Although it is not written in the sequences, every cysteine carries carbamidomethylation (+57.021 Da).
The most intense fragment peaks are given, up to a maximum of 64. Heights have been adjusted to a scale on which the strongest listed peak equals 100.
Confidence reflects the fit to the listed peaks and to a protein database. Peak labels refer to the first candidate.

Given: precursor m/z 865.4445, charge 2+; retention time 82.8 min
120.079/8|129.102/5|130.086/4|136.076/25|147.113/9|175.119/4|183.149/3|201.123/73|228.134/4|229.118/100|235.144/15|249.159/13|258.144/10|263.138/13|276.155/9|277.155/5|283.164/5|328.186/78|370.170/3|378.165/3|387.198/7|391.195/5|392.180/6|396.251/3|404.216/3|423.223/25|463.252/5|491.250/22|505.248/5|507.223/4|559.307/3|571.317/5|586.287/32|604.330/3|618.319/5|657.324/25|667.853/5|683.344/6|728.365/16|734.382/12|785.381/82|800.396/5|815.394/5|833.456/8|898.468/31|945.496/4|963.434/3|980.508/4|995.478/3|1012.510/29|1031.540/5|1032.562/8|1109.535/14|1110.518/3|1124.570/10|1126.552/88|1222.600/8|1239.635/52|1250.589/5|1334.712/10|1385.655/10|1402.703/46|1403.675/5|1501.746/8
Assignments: 147.11 -> y1 | 276.16 -> y2 | 423.22 -> y3 | 586.29 -> y4 | 657.32 -> y5 | 728.37 -> y6 | 785.38 -> y7 | 898.47 -> y8 | 1012.51 -> y9 | 1126.55 -> y10 | 1239.64 -> y11 | 1402.70 -> y12 | 229.12 -> b2 | 328.19 -> b3 | 491.25 -> b4 | 604.33 -> b5 | 945.50 -> b8 | 129.10 -> y1-H2O | 130.09 -> y1-NH3 | 258.14 -> y2-H2O | 995.48 -> y9-NH3 | 1109.54 -> y10-NH3 | 1222.60 -> y11-NH3 | 815.39 -> b7-NH3 | 201.12 -> a2 | 463.25 -> a4 | 228.13 -> internal LN | 235.14 -> internal VY-CO | 249.16 -> internal YL-CO | 263.14 -> internal VY | 277.16 -> internal YL | 391.20 -> internal YLN | 120.08 -> imm. F | 136.08 -> imm. Y
Call: DIVYLNNLGAAYFEK - confident
Modified residues: none; Formula: C81H120N18O24; Theoretical neutral mass: 1728.8723 Da; Precursor error: +1.2 ppm; Explained intensity: 84%; Cleavages seen: 13 of 14; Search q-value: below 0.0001; Protein: STI1 domain-containing protein (SMACR_01394, A0A8S8ZUE7); Species: Sordaria macrospora; Order not fixed by the main ion series: D1-I2

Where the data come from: Sample organism: Sordaria macrospora. Sample conditions: strain: R19027 (wild type); genotype: wild type; genome: PRJNA391581; material: mycelium; time: 7 days; medium: BMM liquid medium; method: trypsin digestion, pH 8. Digested with trypsin.